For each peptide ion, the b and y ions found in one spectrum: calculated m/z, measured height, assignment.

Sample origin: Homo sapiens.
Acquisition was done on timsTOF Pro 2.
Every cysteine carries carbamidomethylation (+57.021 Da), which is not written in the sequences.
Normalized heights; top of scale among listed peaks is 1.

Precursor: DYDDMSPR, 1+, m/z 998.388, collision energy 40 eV
```text
272.172,0.61 (y2)
279.098,0.87 (b2)
509.151,0.94 (b4)
605.271,0.70 (y5)
720.298,1.00 (y6)
883.361,0.41 (y7)
```

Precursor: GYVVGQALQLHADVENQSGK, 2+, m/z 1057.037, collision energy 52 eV
```text
320.160,0.77 (b3)
419.225,1.00 (y4)
604.309,0.79 (b6)
662.310,0.63 (y6)
876.406,0.63 (y8)
```

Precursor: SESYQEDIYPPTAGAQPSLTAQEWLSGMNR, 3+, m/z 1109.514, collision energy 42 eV
```text
289.162,0.62 (y2)
304.114,0.58 (b3)
477.224,0.69 (y4)
560.764,0.78 (y9(2+))
564.256,0.78 (y5)
595.236,0.65 (b5)
646.806,0.90 (y11(2+))
677.340,0.57 (y6)
724.278,0.56 (b6)
795.391,0.75 (y14(2+))
839.305,0.58 (b7)
859.420,0.66 (y15(2+))
863.419,0.17 (y7)
894.939,0.78 (y16(2+))
923.449,0.60 (y17(2+))
952.389,0.20 (b8)
958.968,0.62 (y18(2+))
1106.544,1.00 (y21(2+))
1115.453,0.56 (b9)
1120.520,0.48 (y9)
1188.076,0.60 (y22(2+))
1191.557,0.36 (y10)
1212.505,0.57 (b10)
1292.605,0.47 (y11)
1405.689,0.46 (y12)
```

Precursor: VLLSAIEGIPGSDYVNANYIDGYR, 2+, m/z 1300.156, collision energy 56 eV
```text
395.204,0.72 (y3)
597.397,0.50 (b6)
783.461,1.00 (b8)
896.545,0.54 (b9)
1085.501,0.92 (y9)
1184.569,0.37 (y10)
1703.766,0.21 (y15)
```

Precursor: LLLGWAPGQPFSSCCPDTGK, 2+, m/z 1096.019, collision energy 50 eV
```text
517.262,0.44 (y5)
583.360,0.76 (b5)
654.397,0.48 (b6)
677.292,0.57 (y6)
751.450,0.48 (b7)
936.530,0.22 (b9)
1255.508,1.00 (y11)
```

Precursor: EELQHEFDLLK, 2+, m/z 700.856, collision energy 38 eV
```text
259.092,0.08 (b2)
260.197,0.95 (y2)
373.281,1.00 (y3)
488.308,0.63 (y4)
635.376,0.71 (y5)
637.294,0.49 (b5)
764.419,0.62 (y6)
901.478,0.33 (y7)
1141.516,0.53 (b9)
```

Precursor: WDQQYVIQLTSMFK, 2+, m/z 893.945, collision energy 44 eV
```text
294.181,0.52 (y2)
425.222,0.69 (y3)
512.254,0.99 (y4)
558.231,0.61 (b4)
613.301,0.66 (y5)
721.294,0.76 (b5)
726.385,0.44 (y6)
820.362,0.20 (b6)
854.444,0.66 (y7)
933.446,0.94 (b7)
967.528,1.00 (y8)
```

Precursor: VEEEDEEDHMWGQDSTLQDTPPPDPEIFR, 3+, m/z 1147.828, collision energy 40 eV
```text
435.271,0.54 (y3)
534.280,1.00 (y9(2+))
661.367,0.81 (y5)
731.273,0.90 (b6)
762.888,0.63 (y13(2+))
873.446,0.86 (y7)
1015.900,0.45 (b17(2+))
1067.552,0.52 (y9)
1079.929,0.75 (b18(2+))
1137.442,0.78 (b19(2+))
1165.542,0.74 (y20(2+))
1187.966,0.43 (b20(2+))
1411.685,0.40 (y12)
```

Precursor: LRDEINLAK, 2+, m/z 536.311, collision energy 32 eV
```text
445.277,0.15 (y4)
514.262,1.00 (b4)
558.361,0.29 (y5)
627.346,0.70 (b5)
741.389,0.88 (b6)
802.430,0.41 (y7)
854.473,0.20 (b7)
925.510,0.04 (b8)
```

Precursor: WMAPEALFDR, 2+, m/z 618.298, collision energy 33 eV
```text
318.127,1.00 (b2)
437.214,0.73 (y3)
550.298,0.51 (y4)
621.336,0.75 (y5)
750.378,0.65 (y6)
799.381,0.49 (b7)
847.431,0.57 (y7)
918.468,0.71 (y8)
1049.508,0.73 (y9)
```